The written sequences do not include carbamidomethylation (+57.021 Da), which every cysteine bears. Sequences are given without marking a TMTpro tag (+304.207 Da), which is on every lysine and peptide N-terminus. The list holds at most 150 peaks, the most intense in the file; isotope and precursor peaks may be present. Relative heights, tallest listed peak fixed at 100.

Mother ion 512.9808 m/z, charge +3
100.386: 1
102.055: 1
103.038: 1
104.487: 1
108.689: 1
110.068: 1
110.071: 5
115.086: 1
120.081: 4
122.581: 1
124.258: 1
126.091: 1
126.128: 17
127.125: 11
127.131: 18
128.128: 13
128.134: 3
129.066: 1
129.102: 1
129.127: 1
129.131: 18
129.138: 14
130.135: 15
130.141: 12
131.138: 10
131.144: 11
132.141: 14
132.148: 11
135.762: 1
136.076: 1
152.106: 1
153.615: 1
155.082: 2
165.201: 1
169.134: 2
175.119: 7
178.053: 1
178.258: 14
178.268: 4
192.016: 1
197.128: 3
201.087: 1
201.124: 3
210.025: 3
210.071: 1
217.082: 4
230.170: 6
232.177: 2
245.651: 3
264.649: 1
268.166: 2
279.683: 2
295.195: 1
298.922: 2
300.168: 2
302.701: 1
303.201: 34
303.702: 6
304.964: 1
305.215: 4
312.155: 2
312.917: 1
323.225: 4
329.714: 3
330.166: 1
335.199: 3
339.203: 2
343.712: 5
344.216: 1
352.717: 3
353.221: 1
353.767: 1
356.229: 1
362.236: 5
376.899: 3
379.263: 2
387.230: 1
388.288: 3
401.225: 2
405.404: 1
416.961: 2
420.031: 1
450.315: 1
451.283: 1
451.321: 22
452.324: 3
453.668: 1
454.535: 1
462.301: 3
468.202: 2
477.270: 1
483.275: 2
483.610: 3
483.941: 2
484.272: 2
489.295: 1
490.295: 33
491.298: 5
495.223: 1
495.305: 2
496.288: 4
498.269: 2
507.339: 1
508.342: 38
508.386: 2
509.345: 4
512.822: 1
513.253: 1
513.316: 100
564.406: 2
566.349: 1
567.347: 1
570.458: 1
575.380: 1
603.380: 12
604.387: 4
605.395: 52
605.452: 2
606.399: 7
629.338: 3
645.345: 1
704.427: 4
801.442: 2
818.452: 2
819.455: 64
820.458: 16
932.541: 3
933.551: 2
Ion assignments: tag reporter 126.128, tag reporter 127.125, tag reporter 127.131, tag reporter 128.128, tag reporter 128.134, tag reporter 129.127, tag reporter 129.131, tag reporter 129.138, tag reporter 130.135, tag reporter 130.141, tag reporter 131.138, tag reporter 131.144, tag reporter 132.141, tag reporter 132.148, internal PG 155.082, internal TD 217.082, internal IPG 268.166, y3++ 303.201, y3++ 13C 303.702, whole tag 305.215, internal LTD-H2O 312.155, internal LTD 330.166, b1 362.236, y1 451.321, y1 13C 452.324, a2 462.301, b2 490.295, b2 13C 491.298, y2 508.342, y2 13C 509.345, a3 575.380, b3 603.380, b3 13C 604.387, y3 605.395, y3 13C 606.399, b4 704.427, b5-H2O 801.442, b5 819.455, b5 13C 820.458, b6 932.541, b6 13C 933.551
First choice: GQLTDIPGK, 99%
Modifications: only the fixed ones
Molecular formula: C56[13C]14H119N13[15N]4O20
Error: +2.4 ppm
Cleavages seen: 8 of 8
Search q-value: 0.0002
Protein: Lysophospholipid acyltransferase 5 (Lpcat3, Q91V01)
Residues: 214-222
Protein's organism: Mus musculus
Precursor neutral mass: 1535.921 Da
Residues the ladder does not order: none

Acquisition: The sample was prepared from Mus musculus. Conditions of this sample: material: heart. enzyme=trypsin. Instrument: Orbitrap Fusion Lumos; fragmentation: HCD.